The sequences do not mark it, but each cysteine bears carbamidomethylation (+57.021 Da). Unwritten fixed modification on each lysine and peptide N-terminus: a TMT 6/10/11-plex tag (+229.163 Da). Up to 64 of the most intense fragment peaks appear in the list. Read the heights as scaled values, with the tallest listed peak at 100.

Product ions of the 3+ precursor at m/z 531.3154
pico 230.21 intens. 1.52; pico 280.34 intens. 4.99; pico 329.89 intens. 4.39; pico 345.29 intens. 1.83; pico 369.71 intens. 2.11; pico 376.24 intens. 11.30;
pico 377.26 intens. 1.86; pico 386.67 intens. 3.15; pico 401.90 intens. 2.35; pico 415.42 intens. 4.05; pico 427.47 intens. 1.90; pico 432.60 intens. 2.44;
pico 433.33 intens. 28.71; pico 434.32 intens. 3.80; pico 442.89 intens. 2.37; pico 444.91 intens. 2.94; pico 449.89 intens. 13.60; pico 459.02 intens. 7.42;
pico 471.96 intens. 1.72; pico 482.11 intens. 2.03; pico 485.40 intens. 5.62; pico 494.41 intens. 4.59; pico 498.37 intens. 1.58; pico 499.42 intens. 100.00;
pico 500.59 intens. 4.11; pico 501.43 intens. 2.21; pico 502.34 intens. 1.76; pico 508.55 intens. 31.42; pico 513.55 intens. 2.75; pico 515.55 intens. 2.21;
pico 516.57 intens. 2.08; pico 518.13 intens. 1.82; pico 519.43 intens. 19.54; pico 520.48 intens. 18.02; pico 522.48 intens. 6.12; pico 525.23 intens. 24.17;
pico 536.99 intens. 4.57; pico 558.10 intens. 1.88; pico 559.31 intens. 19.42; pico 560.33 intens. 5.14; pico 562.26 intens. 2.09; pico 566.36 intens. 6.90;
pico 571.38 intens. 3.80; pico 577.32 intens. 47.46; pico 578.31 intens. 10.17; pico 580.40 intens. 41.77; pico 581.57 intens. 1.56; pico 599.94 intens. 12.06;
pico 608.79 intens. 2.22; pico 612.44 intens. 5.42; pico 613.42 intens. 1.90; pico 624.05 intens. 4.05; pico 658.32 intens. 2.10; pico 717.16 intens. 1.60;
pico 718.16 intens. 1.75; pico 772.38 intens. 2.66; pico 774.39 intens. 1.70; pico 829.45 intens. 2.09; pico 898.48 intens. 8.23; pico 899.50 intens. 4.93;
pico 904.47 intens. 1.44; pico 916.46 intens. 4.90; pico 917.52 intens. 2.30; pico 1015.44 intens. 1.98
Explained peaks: y1+ 376.24; y2+ 433.33; y4+ 577.32; b4+ 612.44; b5+ 772.38; b6+ 829.45; b7+ 916.46; b8++ 508.55; b9++ 536.99; b10++ 580.40; b11++ 608.79; y4-H2O+ 559.31; b7-H2O+ 898.48; b7-H2O++ 449.89; b11-H2O++ 599.94; b3+ or b8-H2O++ 499.42; parent-H2O+++ 525.23; y1+ isotope 377.26; y2+ isotope 434.32; y4+ isotope 578.31; b4+ isotope 613.42; b7-H2O+ isotope 899.50; b7+ isotope 917.52
Best candidate: LVGICGSVGSGK, probability 99%
Modifications: only the fixed ones
Elemental formula: C63[13C]8H124N16[15N]2O20S
Theoretical neutral mass: 1590.9169 Da
Precursor mass error: +4.7 ppm
Explained intensity: 71%
Bonds covered: 8 of 11
Neutral mass: 1590.924 Da
Residues whose order the peaks leave open: L1-I4

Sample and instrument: Sample source (organism): Homo sapiens. Conditions of this sample: material: cells (streptavidin-enriched proximity-labeled proteins); genotype: doxycycline-inducible AT1R-APEX overexpression; extract: biotin-streptavidin enrichment; method: TMT multiplexed labeling, Orbitrap. Digestion was done with trypsin. Dissociation method: CID. Low-resolution MS/MS; allow 0.5 m/z on fragment masses.